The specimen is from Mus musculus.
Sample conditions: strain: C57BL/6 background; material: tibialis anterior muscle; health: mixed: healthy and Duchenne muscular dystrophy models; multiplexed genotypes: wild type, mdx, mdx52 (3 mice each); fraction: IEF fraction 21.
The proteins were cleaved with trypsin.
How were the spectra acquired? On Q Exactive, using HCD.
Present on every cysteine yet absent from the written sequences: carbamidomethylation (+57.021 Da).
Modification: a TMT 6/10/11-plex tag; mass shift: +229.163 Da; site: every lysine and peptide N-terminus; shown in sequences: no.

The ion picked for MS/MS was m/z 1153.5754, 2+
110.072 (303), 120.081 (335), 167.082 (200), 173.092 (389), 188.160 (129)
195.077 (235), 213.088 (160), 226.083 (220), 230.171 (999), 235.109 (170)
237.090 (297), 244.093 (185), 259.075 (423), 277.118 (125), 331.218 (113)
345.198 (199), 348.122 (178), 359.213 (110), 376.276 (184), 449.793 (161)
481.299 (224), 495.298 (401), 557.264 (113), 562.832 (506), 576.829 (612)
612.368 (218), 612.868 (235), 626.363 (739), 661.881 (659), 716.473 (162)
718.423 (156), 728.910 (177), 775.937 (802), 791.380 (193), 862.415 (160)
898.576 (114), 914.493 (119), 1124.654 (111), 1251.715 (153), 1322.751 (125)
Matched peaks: 237.090 = y(2) +M[Oxidation]A; 359.213 = b(1) +E; 716.473 = b(2) +K; 1251.715 = b(6); 1322.751 = b(7) +A; 661.881 = b(7)^2; 718.423 = b(8)^2 +L; 775.937 = b(9)^2 +D; 173.092 = y(2)-64; 348.122 = y(3)-18; 331.218 = a(1); 120.081 = imm F; 230.171 = tag ion
Matches:
1. EKLCYVALDFENEM[Oxidation]A (prob. 99%)
PTMs: oxidation on M14
Formula: C96[13C]8H162N20[15N]2O32S2
Theoretical neutral mass: 2305.1376 Da
Precursor mass error: -0.6 ppm
Share of listed intensity explained: 40%
Bonds covered: 7 of 14
Neutral mass: 2305.136 Da
Specificity: one end was not made by the enzyme
Residues the ladder does not order: L3-V6, F10-E13, M14-A15